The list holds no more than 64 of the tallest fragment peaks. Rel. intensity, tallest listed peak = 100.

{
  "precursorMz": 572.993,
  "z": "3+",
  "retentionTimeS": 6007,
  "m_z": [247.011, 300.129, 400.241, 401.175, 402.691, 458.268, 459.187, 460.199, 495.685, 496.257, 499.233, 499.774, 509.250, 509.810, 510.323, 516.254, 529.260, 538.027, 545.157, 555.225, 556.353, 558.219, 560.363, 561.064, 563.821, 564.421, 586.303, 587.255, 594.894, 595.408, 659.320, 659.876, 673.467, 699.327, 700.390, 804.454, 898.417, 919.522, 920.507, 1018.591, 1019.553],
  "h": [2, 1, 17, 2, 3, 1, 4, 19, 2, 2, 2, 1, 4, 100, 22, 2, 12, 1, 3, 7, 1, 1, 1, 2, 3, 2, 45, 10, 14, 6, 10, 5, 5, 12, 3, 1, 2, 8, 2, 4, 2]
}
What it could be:
1. (+304.21)-IAALMDVLGEPQR (99%)
Mods: a TMTpro tag on the N-terminus; Elemental formula: C69[13C]7H130N18[15N]2O22S; Theoretical neutral mass: 1715.9565 Da; Backbone bonds with an ion: 7 of 12; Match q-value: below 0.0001; Source protein: Dihydrofolate synthase/folylpolyglutamate synthase (KY5_2728c, A0A291Q898); Taxon: Streptomyces formicae; Measured neutral mass: 1715.957 Da; Residues the ladder does not order: I1-A3, M5-D6, P11-R13
Marked peaks:
- 400.241: y3
- 529.260: y4
- 560.363: b3
- 586.303: y5
- 673.467: b4
- 919.522: b6
- 1018.591: b7

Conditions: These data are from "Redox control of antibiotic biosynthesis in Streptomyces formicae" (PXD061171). The sample derives from Streptomyces formicae. Recorded for this sample: material: whole-cell biomass; medium: SFM agar; time: 5 days growth. The proteins had been digested by trypsin. The instrument was Orbitrap Eclipse, and the fragmentation method was CID.